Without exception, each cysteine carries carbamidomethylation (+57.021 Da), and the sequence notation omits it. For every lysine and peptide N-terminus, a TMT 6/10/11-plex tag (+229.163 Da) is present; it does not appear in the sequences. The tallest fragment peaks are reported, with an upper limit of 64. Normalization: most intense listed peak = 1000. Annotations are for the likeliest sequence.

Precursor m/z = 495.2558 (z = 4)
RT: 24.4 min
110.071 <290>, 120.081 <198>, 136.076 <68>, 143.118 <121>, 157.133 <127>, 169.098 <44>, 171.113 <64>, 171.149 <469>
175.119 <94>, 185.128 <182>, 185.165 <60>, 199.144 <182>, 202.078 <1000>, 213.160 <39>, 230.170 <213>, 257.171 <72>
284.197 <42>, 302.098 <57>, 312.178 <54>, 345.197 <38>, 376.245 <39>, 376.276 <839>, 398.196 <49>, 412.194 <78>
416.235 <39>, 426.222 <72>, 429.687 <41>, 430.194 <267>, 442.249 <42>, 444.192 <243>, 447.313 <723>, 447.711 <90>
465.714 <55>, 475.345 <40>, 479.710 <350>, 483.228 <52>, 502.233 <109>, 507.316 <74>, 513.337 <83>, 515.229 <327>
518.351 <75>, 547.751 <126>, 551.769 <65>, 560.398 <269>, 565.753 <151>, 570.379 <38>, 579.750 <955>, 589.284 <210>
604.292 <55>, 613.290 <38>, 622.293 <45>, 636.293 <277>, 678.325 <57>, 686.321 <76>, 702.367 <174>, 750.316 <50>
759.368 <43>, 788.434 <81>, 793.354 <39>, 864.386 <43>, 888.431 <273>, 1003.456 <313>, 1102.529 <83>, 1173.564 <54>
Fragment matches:
| m/z | ion |
|---|---|
| 376.28 | y1 +K |
| 447.31 | y2 +A |
| 560.40 | y3 +I |
| 750.32 | b4 |
| 444.19 | b5^2+ +H |
| 479.71 | b6^2+ +A |
| 515.23 | b7^2+ +A |
| 579.75 | b8^2+ +E |
| 636.29 | b9^2+ +L |
| 686.32 | b4-CH4SO |
| 157.13 | int IA-CO |
| 185.13 | int IA |
| 110.07 | Imm-H |
| 230.17 | cleaved tag |
Possible identities:
1. EEM[+15.9949]DHAAELM[+15.9949]IAK [99%]
Calculated mass: 1976.9953 Da; Backbone bonds with an ion: 9 of 12; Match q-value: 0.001; Measured neutral mass: 1976.994 Da

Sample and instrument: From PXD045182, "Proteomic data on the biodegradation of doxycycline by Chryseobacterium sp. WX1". Origin (species): Chryseobacterium sp. P567. Experimental condition: strain: WX1; material: cells; time: 24 h; medium: doxycycline degradation medium. Peptides were produced with trypsin as the protease. These are HCD spectra acquired on Orbitrap Exploris 480.